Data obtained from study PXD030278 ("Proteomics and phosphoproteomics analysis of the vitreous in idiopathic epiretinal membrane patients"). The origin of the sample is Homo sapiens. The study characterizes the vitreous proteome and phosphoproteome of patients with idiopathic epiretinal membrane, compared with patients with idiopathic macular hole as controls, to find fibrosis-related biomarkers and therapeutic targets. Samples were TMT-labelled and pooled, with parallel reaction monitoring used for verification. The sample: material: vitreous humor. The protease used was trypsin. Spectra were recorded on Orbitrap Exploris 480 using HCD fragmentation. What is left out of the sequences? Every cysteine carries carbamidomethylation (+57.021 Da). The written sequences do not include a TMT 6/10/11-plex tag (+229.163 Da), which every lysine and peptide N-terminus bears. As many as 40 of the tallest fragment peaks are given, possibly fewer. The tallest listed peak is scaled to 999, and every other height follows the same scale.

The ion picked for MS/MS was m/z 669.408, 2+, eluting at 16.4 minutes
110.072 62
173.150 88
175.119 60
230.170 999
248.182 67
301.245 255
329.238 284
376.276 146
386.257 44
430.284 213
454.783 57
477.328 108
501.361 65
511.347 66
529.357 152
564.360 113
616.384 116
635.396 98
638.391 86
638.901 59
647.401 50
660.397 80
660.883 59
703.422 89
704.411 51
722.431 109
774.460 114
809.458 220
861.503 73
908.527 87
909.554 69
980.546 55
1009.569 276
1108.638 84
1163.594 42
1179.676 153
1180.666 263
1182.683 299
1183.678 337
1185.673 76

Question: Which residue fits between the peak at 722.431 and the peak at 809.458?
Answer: The difference is 87.027, which corresponds to serine (S), residue mass 87.032.

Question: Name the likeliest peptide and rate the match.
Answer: VTVSSASTK (prob. 99%)

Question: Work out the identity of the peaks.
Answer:
230.17  tag ion
301.25  a1
329.24  b1
376.28  y1
430.28  b2
477.33  y2
501.36  a3
511.35  b3-H2O
529.36  b3
564.36  y3
616.38  b4
635.40  y4
660.40  precursor-H2O++
660.88  precursor-NH3++
703.42  b5
704.41  y5-H2O
722.43  y5
774.46  b6
809.46  y6
861.50  b7
908.53  y7
1009.57  y8

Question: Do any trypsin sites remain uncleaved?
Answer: It has none.